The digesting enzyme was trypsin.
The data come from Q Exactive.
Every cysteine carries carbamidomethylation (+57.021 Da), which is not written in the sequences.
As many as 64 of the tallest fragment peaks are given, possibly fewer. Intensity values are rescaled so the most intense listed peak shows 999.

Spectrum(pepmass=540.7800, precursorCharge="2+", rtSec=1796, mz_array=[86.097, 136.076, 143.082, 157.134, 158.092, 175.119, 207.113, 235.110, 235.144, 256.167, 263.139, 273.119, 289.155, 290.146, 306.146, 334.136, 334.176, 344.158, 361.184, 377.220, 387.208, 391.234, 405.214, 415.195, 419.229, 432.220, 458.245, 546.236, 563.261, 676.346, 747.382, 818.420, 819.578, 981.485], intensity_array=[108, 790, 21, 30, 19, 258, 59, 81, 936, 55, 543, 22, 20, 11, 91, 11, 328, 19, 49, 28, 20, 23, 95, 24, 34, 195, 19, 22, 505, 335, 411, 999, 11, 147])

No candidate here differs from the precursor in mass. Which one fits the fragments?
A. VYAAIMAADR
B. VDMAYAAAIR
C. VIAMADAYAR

A fits best. For the b and y ions, the match counts are 12 for A, 2 for B and 2 for C.

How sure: 99%
Marked peaks:
m/z 86.097: immonium L/I
m/z 136.076: immonium Y
m/z 143.082: internal AA
m/z 158.092: y1-NH3
m/z 175.119: y1
m/z 207.113: internal YA-CO
m/z 235.110: internal YA
m/z 235.144: a2
m/z 256.167: internal AAI
m/z 263.139: b2
m/z 273.119: y2-NH3
m/z 290.146: y2
m/z 306.146: internal YAA
m/z 334.176: b3
m/z 344.158: y3-NH3
m/z 361.184: y3
m/z 377.220: a4
m/z 387.208: internal AAIM
m/z 405.214: b4
m/z 415.195: y4-NH3
m/z 419.229: internal YAAI
m/z 432.220: y4
m/z 546.236: y5-NH3
m/z 563.261: y5
m/z 676.346: y6
m/z 747.382: y7
m/z 818.420: y8
m/z 981.485: y9